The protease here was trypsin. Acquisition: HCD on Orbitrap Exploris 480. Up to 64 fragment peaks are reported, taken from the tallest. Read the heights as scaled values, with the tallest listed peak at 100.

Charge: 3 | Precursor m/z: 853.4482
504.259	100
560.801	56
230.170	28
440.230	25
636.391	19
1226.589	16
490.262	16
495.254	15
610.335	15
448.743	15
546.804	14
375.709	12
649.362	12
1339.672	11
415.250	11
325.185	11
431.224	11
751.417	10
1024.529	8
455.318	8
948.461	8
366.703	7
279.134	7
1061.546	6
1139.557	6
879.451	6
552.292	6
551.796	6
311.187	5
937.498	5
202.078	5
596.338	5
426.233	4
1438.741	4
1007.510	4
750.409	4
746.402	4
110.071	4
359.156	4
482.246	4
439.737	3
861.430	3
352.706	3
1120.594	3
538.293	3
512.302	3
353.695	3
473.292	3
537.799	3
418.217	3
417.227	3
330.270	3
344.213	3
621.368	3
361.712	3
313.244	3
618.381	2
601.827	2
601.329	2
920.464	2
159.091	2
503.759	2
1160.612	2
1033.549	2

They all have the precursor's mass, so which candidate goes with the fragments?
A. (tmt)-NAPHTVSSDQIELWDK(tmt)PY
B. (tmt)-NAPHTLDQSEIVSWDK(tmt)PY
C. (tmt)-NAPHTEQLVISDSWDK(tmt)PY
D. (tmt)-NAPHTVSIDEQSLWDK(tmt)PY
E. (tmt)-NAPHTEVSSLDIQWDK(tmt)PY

Answer: C ((tmt)-NAPHTEQLVISDSWDK(tmt)PY). Matches (b and y ions) = 11 for A, 12 for B, 23 for C, 11 for D and 13 for E.

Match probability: 99%
What each peak is: imm. H 110.071, imm. W 159.091, whole tag 230.170, y2 279.134, b4^2+ 325.185, b1 344.213, internal TEQ 359.156, b5-H2O^2+ 366.703, b5^2+ 375.709, b2 415.250, b6-H2O^2+ 431.224, b6^2+ 440.230, internal K(tmt)P 455.318, internal DK(tmt) 473.292, b7-H2O^2+ 495.254, y6-H2O^2+ 503.759, b7^2+ 504.259, b3 512.302, b8-H2O^2+ 551.796, b8-NH3^2+ 552.292, b8^2+ 560.801, b9-H2O^2+ 601.329, b9-NH3^2+ 601.827, b9^2+ 610.335, y3-H2O 618.381, a4 621.368, y3 636.391, b4 649.362, internal SWDK(tmt) 746.402, b5 750.409, y4 751.417, b6 879.451, y5-NH3 920.464, y5 937.498, b7 1007.510, y6 1024.529, b8 1120.594, y7 1139.557, y8 1226.589, y9 1339.672, y10 1438.741